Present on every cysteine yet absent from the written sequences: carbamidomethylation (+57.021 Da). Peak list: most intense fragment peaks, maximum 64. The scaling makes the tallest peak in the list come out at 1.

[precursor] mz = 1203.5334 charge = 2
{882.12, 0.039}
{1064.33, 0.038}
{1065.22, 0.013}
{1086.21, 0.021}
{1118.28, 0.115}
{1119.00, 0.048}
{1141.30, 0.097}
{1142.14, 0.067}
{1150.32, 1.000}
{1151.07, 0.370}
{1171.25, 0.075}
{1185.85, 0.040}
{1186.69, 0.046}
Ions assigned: nothing assigned
Assignment: GDVFTCSVM[Dioxidation]HEALHNHYTQK
Estimated confidence: 0.30
Other candidates: anything else, probability 0.70
Neutral mass: 2405.052 Da

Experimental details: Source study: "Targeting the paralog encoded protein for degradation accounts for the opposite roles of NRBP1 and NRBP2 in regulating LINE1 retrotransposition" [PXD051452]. In terms of species, the sample is from Homo sapiens. CHAPS lysis, anti-NRBP1/2 or IgG immunoprecipitation on Protein G Dynabeads, 4–12% Bis-Tris gel, in-gel trypsin digestion; nanoLC C18 on LTQ Orbitrap XL (TOP5) or Orbitrap Elite (TOP25), data-dependent acquisition. Recorded for this sample: strain: MCF-7; material: cells; extract: immunoprecipitate, in-gel trypsin digest. Proteolytic enzyme: trypsin. Expect fragment mass errors of up to 0.5 m/z.